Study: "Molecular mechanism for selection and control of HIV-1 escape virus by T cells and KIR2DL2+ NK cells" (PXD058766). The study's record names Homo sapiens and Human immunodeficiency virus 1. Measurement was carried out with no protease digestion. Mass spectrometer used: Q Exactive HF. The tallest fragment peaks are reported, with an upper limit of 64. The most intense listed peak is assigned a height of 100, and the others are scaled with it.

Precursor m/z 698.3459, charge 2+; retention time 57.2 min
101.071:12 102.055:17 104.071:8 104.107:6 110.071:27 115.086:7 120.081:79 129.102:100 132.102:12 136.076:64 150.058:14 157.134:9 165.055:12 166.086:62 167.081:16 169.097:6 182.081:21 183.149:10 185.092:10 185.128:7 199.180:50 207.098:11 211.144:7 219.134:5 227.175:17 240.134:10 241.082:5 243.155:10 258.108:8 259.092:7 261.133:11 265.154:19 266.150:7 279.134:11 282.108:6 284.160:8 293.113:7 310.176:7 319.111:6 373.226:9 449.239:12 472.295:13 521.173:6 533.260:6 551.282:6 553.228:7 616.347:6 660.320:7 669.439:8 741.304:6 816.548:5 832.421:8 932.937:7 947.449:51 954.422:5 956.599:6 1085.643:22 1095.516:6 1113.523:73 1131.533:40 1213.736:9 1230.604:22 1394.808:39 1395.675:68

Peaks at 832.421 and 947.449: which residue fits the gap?
The observed gap, 115.028, agrees with the residue mass of aspartate (D), 115.027.

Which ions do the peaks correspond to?
y1+ at 166.086, y2+ at 265.154, y4+ at 449.239, b3+ at 373.226, b4+ at 472.295, b6+ at 616.347, b8+ at 832.421, b9+ at 947.449, b11+ at 1131.533, b12+ at 1230.604, b11-H2O+ at 1113.523, precursor+ at 1395.675, internal PSV-H2O at 266.150, internal PSV at 284.160, imm F at 120.081

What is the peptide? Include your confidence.
KIMVGSTDDPSVF
Assignment confidence: 99%
Other possibilities: nothing close

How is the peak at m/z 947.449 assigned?
m/z 947.449 represents b9+, namely the first 9 residues (KIMVGSTDD), charge 1+.

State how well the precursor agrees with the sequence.
We calculate m/z 698.3449, so the error is +1.5 ppm.